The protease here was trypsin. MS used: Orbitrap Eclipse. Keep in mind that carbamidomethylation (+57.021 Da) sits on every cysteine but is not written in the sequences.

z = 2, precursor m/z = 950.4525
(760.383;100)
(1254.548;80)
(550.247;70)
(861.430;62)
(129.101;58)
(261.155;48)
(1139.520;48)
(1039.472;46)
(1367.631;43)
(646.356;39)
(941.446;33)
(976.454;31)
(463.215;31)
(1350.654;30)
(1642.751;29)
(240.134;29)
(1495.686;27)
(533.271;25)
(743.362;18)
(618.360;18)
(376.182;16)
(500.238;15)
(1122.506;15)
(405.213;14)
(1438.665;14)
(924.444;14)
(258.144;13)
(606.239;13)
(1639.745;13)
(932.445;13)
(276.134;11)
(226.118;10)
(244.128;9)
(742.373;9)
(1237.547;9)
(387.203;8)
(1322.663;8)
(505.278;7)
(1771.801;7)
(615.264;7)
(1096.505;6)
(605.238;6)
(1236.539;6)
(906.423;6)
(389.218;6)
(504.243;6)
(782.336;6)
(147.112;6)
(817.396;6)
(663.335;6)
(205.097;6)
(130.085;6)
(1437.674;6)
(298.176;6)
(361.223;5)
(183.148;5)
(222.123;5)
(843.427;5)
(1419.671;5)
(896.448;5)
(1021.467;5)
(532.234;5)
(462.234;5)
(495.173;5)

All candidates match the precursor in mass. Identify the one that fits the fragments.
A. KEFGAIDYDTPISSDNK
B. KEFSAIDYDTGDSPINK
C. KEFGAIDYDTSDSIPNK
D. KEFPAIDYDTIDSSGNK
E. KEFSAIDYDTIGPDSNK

Final answer: A, KEFGAIDYDTPISSDNK. Matched b and y ions per candidate: 25 for A, 8 for B, 20 for C, 9 for D and 10 for E.

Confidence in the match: very strong, 99%
Assignments:
  129.101 y1-H2O+
  130.085 y1-NH3+
  147.112 y1+
  205.097 internal FG
  240.134 b2-H2O+
  244.128 y2-NH3+
  258.144 b2+
  261.155 y2+
  276.134 internal FGA
  298.176 internal PIS
  376.182 y3+
  387.203 b3-H2O+
  389.218 internal FGAI
  405.213 b3+
  462.234 b4+
  463.215 y4+
  495.173 internal DYDT
  500.238 internal PISSD
  505.278 a5+
  532.234 y5-H2O+
  533.271 b5+
  550.247 y5+
  618.360 a6+
  646.356 b6+
  663.335 y6+
  742.373 y7-H2O+
  760.383 y7+
  843.427 y8-H2O+
  861.430 y8+
  896.448 a8+
  924.444 b8+
  941.446 parent-H2O++
  976.454 y9+
  1021.467 b9-H2O+
  1039.472 b9+
  1122.506 b10-H2O+
  1139.520 y10+
  1236.539 y11-H2O+
  1237.547 y11-H2O+ 13C
  1254.548 y11+
  1322.663 a12+
  1350.654 b12+
  1367.631 y12+
  1419.671 b13-H2O+
  1438.665 y13+
  1495.686 y14+
  1639.745 b15+
  1642.751 y15+
  1771.801 y16+